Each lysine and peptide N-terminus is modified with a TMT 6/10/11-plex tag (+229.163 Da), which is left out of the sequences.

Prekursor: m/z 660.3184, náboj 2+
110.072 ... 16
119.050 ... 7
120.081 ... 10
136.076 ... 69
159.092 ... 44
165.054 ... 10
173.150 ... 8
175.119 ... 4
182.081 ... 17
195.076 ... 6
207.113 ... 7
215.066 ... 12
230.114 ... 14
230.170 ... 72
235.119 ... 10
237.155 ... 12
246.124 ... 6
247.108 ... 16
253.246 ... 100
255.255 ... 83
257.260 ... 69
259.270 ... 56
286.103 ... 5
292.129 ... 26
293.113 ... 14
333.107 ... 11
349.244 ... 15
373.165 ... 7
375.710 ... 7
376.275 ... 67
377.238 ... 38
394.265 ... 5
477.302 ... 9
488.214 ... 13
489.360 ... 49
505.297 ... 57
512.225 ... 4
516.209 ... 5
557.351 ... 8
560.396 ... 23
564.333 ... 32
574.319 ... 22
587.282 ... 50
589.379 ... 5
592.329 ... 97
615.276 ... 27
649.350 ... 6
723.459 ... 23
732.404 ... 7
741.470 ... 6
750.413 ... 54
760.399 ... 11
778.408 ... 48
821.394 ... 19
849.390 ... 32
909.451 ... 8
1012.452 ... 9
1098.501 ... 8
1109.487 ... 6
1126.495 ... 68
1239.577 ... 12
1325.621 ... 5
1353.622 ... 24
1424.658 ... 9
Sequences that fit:
1) FQSWMTQY (secure)
Modifications: only the fixed ones
Precursor error: +0.3 ppm
Source protein: Dienelactone hydrolase domain-containing protein (KIW84_075466, A0A9D4VWR4)
Species: Pisum sativum
Precursor neutral mass: 1318.622 Da
Order taken from the database: T6-Q7
Annotation:
120.081 Imm-F
136.076 Imm-Y
159.092 Imm-W
182.081 y1
230.170 intact tag
292.129 y2-H2O
293.113 y2-NH3
349.244 a1
377.238 b1
477.302 a2
505.297 b2
564.333 a3
574.319 b3-H2O
592.329 b3
750.413 a4
760.399 b4-H2O
778.408 b4
909.451 b5

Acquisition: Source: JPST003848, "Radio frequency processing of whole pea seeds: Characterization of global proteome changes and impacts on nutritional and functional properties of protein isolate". Taxonomy: Lathyrus oleraceus subsp. oleraceus. Sample conditions: material: seed protein isolate. The sample was digested using trypsin. Acquisition was done on Q Exactive.